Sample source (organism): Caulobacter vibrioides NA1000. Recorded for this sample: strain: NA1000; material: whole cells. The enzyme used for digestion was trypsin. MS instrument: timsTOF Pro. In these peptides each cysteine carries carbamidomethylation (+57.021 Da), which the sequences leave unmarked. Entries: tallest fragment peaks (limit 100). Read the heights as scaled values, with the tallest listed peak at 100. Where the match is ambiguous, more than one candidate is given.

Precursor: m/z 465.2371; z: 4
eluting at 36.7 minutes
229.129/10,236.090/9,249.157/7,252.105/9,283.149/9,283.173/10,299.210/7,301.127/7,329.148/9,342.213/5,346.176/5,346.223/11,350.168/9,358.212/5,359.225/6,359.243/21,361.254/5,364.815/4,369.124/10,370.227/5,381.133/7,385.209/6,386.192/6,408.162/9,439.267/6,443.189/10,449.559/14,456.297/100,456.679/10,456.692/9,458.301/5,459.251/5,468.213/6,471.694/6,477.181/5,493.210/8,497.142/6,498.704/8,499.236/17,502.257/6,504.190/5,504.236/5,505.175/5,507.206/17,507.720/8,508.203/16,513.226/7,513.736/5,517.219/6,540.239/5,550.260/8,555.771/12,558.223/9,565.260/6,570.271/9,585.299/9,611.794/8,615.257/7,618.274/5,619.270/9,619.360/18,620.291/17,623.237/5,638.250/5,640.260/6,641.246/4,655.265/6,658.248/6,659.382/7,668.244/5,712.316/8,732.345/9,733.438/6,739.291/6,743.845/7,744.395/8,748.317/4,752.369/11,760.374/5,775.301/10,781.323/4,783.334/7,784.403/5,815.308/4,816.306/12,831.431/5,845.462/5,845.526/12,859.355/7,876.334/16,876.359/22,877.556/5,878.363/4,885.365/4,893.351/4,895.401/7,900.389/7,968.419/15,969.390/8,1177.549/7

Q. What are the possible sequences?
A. TPFYDDHHLLYPIAR
ID confidence: almost certain, 99%
Next best: n/a

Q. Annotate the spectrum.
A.
  229.129 y2-17
  342.213 y3-17
  346.176 b3
  358.212 y6-17^2
  359.243 y3
  439.267 y4-17
  456.297 y4
  468.213 b11^3
  507.206 b8^2
  619.360 y5
  620.291 b10^2
  638.250 internal-PFYDD
  739.291 b6
  775.301 internal-PFYDDH
  845.526 y7
  876.359 b7

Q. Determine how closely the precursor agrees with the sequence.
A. From the calculated m/z, 465.2375, an error of -0.9 ppm follows.

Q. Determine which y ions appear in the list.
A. y3, y4, y5 and y7.

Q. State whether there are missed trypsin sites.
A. Missed sites: 0.